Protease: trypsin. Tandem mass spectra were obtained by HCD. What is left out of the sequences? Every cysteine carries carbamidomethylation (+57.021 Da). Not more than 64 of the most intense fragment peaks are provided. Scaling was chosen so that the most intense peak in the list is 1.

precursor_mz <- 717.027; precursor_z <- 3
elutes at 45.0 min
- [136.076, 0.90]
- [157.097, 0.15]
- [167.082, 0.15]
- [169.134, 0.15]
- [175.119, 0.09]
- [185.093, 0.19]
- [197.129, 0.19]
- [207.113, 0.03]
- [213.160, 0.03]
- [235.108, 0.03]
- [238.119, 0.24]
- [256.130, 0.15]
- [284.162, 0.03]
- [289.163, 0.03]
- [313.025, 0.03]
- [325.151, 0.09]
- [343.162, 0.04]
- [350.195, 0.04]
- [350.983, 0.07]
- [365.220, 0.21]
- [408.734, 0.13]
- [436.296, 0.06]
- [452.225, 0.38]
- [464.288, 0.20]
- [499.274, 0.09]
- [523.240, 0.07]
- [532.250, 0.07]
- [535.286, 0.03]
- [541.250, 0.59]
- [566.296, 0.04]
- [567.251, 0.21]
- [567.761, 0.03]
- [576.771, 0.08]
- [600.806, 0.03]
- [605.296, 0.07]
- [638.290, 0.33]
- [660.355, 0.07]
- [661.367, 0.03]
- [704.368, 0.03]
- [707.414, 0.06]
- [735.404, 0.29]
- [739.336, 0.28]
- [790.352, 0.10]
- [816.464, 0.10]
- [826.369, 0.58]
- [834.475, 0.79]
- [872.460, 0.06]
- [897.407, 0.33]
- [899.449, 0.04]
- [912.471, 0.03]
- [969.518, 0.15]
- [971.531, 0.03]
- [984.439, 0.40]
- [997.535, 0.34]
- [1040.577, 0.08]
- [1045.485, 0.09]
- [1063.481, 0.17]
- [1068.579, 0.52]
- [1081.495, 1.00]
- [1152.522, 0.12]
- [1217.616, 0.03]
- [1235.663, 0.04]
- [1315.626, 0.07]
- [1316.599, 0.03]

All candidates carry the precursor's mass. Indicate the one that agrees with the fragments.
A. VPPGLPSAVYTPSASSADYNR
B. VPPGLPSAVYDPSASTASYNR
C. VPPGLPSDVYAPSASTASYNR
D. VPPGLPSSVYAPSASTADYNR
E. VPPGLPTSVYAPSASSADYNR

Final answer: D, VPPGLPSSVYAPSASTADYNR. Matched b and y ion counts: 7 for A, 5 for B, 5 for C, 19 for D and 7 for E.

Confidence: 0.99
Labelled peaks:
ion	m/z
y10	1081.495
Imm-Y	136.076
b9	834.475
y10²⁺	541.250
y7	826.369
b11	1068.579
y9	984.439
y3	452.225
b10	997.535
y5	638.290
y8	897.407
b8	735.404
y6	739.336
APS-H2O internal	238.119
PPGL internal	365.220
y4	567.251
b5	464.288
PS internal	185.093
b2	197.129
y10-H2O	1063.481
APS internal	256.130
PS-H2O internal	167.082
a2	169.134
PS-CO internal	157.097
y11	1152.522
b9-H2O	816.464
y1	175.119
y11²⁺	576.771
a11	1040.577
y10-H2O²⁺	532.250
PSSVYA internal	605.296
a8	707.414
PSAS internal	343.162
YA internal	235.108
y11-H2O²⁺	567.761
y2	289.163
YA-CO internal	207.113